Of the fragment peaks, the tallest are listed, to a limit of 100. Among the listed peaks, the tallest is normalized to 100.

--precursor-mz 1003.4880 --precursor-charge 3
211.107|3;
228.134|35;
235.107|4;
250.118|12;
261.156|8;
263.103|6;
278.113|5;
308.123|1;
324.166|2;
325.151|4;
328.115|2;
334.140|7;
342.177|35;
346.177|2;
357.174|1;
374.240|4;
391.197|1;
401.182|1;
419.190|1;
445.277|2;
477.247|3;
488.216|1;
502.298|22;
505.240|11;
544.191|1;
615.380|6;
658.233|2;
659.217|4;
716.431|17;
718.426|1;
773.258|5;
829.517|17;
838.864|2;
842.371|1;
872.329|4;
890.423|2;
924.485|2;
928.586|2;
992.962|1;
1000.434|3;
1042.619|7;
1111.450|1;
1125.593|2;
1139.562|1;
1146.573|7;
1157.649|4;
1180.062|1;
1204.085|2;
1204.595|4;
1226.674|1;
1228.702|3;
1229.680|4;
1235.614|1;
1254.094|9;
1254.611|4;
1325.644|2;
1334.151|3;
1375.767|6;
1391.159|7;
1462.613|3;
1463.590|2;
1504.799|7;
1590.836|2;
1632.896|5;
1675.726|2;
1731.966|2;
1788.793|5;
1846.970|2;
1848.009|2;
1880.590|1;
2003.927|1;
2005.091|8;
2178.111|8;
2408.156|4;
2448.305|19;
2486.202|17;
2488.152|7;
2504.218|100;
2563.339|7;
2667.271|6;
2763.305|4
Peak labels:
ion	m/z
y2	261.156
y3	374.240
y4	445.277
y5	502.298
y6	615.380
y7	716.431
y8	829.517
y9	928.586
y10	1042.619
y11	1157.649
y12	1228.702
y13	1375.767
y14	1504.799
y15	1632.896
y16	1731.966
y21^2	1146.573
y22^2	1204.085
y23	2504.218
y24	2667.271
y24^2	1334.151
y25^2	1391.159
b2	228.134
b3	342.177
b4	505.240
b22^2	1254.094
y23-H2O	2486.202
y24-NH3^2	1325.644
y25-H2O	2763.305
b2-NH3	211.107
b3-H2O	324.166
b3-NH3	325.151
b4-NH3	488.216
a4	477.247
NY-CO internal	250.118
NY internal	278.113
PN[Deamidated]D internal	328.115
FAD internal	334.140
INY internal	391.197
PN[Deamidated]DSE internal	544.191
PN[Deamidated]DSED internal	659.217
y22^2 13C	1204.595
Putative IDs:
1. NINYPN[Deamidated]DSEDNVKEFADNVITIGAINK [90%]
2. NINYPNDSEDN[Deamidated]VKEFADNVITIGAINK [10%]
Modified residues: deamidation on N6; Chemical formula: C130H202N34O48; Monoisotopic mass: 3007.4411 Da; Precursor error: +0.4 ppm; Cleavages seen: 20 of 26; Source protein: Subtilase family protein (SAMN05444388_101751, A0A1M5H8U8); Location: 393-419; Species: Flavobacterium johnsoniae; Order taken from the database: N1-I2, D7-N11, N26-K27

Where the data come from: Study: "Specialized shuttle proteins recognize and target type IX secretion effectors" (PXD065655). In terms of species, the sample is from Flavobacterium johnsoniae. Experimental condition: strain: CJ1827 (streptomycin-resistant derivative of ATCC 17061); material: cell lysate; medium: Casitone Yeast Extract (CYE); extract: anti-GFP co-immunoprecipitation after DSSO cross-linking. Enzyme: trypsin. For these measurements the instrument was Q Exactive Plus. Charge deconvolution was applied to those fragments whose charge was readable.